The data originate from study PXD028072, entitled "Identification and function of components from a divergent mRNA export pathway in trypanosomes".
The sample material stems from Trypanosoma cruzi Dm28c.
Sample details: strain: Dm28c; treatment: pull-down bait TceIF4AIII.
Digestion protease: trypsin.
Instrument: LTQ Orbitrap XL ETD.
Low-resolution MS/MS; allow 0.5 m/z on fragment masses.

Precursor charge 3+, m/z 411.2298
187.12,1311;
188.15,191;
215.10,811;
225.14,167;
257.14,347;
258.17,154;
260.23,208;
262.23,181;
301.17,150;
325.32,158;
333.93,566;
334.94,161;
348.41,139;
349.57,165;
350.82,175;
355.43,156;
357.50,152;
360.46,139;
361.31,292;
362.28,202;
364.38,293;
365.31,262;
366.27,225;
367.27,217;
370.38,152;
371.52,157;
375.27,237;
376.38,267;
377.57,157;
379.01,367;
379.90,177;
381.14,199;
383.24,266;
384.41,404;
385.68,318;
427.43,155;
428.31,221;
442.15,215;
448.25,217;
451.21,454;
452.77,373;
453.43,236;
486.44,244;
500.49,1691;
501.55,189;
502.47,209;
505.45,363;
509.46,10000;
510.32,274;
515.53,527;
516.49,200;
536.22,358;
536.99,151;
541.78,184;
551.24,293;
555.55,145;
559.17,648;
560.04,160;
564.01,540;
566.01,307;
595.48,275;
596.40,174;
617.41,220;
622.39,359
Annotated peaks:
- y9^2, 509.46
- y9-H2O^2, 500.49
- a2, 187.12
- b2, 215.10
- y5, 505.45
- y3, 361.31
- y4, 448.25
Peptide call: TLIRNEGSVSR - secure
Modifications: none | Calculated mass: 1230.6680 Da | Mass error: -0.4 ppm | Protein: Uncharacterized protein (TCDM_04668, V5BG30) | Residues: 103-113 | Species: Trypanosoma cruzi | Neutral mass: 1230.668 Da | Stretches of unproven order: T1-L2, I3-E6, V9-R11